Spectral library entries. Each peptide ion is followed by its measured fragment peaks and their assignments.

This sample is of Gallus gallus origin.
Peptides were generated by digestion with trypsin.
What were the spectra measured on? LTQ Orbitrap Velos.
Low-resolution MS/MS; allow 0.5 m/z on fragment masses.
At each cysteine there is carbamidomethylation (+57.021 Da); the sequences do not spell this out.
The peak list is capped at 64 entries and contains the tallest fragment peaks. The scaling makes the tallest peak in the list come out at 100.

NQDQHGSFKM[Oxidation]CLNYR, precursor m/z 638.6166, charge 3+
BEGIN PEAKS
226.13|9
243.23|12 <b2>
315.22|11
404.82|10
437.08|11
452.39|22 <y3>
468.67|11
477.15|14
496.46|12
501.88|12
514.08|17
525.28|9
540.34|8
564.73|14
565.49|13
573.70|16
574.68|9
576.47|8
577.32|16
582.68|21
585.99|9
587.23|20
588.12|8
589.07|17
591.62|11
594.73|15
595.67|22 <b10 2+>
598.15|11
601.22|8
602.64|10
603.77|14
604.40|22
606.26|95 <b5-NH3>
608.02|18
611.89|100
612.59|21
613.27|13
614.70|8
646.48|11 <y10 2+>
679.38|13
683.77|10
699.98|12
715.04|15 <y11 2+>
725.62|35 <y5>
726.42|13 <y5 M+1>
732.91|10
735.20|14
738.81|9
743.39|19
770.52|20
771.41|10
779.24|9 <y12 2+>
780.02|8
800.01|11
800.78|8
805.00|56
808.68|11
809.74|12
836.81|96 <y13 2+>
837.66|26
872.39|17 <y6>
874.69|11
906.29|13
1000.80|9
END PEAKS
Match confidence: 99%

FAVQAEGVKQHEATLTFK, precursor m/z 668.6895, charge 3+
BEGIN PEAKS
219.00|11 <b2>
273.10|9
318.16|8 <b3>
381.19|11
514.57|8
529.31|11
540.82|8
545.43|10
557.02|14
557.68|32
562.28|12
577.27|17
578.50|9
579.89|9
584.55|26
590.46|13
595.88|28
596.61|92
598.22|16 <b11 2+>
599.07|11
601.79|15 <y10 2+>
603.03|25
614.08|11
615.24|10
619.87|23
623.34|8
624.37|11
627.24|8
628.22|13 <b6-H2O>
629.73|9
633.91|100
636.49|11
641.63|19
680.36|63 <y6>
681.43|11 <y6 M+1>
735.81|22
744.50|34 <y13 2+>
745.18|27
771.05|12
772.58|9
773.51|13
774.50|9
780.05|79 <y14 2+>
781.04|83
802.56|8 <b8>
809.59|13 <y7>
813.84|8
826.66|8
834.84|15
835.87|88
844.02|61 <y15 2+>
844.82|58
888.66|9
889.80|10
893.29|15
893.92|98 <y16 2+>
894.77|15
920.89|13
929.25|21
930.25|8
946.82|12
1045.54|11
1046.74|11
1047.70|12
END PEAKS
Match confidence: 99%

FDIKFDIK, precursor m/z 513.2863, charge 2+
BEGIN PEAKS
147.10|3 <y1>
175.04|3
217.14|4
225.11|2
235.01|3
242.25|12 <y2-H2O>
243.27|3
260.09|71 <y2>
261.26|11
263.16|8 <b2>
376.32|3 <b3>
382.17|22 <y6 2+>
382.91|7
391.13|5
396.05|2
419.30|6
420.19|3
433.34|2
439.81|6
451.53|2
459.99|3
461.05|2
468.08|5
470.09|3
472.20|3
473.52|4
474.18|2
477.02|4
478.12|5
479.79|4
481.07|4
482.49|6
483.23|7
484.18|3
485.16|8
486.17|5
486.79|8
487.59|3
488.35|4
522.50|8
523.58|3
530.31|2
536.05|2
538.79|3
539.99|2
565.44|2
609.39|2
610.25|3
621.13|2
622.02|2
633.49|2
639.33|3
649.90|3
650.59|7
651.57|6
658.29|3
668.37|3
676.02|3
763.53|13 <y6>
764.52|5 <y6 M+1>
766.37|100 <b6>
767.36|42 <b6 M+1>
879.50|5 <b7>
880.66|2 <b7 M+1>
END PEAKS
Match confidence: 98%